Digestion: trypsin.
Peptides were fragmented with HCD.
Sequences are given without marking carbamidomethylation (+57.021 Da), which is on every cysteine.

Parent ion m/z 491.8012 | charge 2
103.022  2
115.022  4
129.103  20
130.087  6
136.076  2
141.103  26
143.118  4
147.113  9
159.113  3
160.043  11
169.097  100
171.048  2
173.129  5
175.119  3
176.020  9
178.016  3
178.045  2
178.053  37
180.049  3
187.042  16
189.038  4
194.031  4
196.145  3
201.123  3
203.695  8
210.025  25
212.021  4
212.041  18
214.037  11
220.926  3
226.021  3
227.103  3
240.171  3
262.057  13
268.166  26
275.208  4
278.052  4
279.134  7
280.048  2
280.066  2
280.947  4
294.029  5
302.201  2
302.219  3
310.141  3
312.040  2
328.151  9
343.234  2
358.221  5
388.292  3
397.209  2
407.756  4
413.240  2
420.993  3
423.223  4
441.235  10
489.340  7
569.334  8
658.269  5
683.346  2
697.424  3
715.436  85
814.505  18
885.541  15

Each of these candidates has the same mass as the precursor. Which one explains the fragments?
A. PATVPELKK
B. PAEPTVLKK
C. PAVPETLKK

Answer: C, PAVPETLKK. b and y ions matched in the spectrum: 7 for A, 8 for B and 11 for C.

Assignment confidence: 0.99
Assignments:
| m/z | ion |
|---|---|
| 147.113 | y1 +K |
| 275.208 | y2 +K |
| 388.292 | y3 +L |
| 489.340 | y4 +T |
| 715.436 | y6 +PE |
| 358.221 | y6 2+ |
| 814.505 | y7 +V |
| 407.756 | y7 2+ |
| 885.541 | y8 +A |
| 169.097 | b2 +PA |
| 268.166 | b3 +V |
| 129.103 | y1-H2O |
| 130.087 | y1-NH3 |
| 697.424 | y6-H2O |
| 141.103 | a2 |
| 240.171 | a3 |
| 227.103 | int PE |
| 310.141 | int PET-H2O |
| 328.151 | int PET |
| 343.234 | int TLK |
| 397.209 | int AVPE |
| 441.235 | int PETL |
| 569.334 | int PETLK |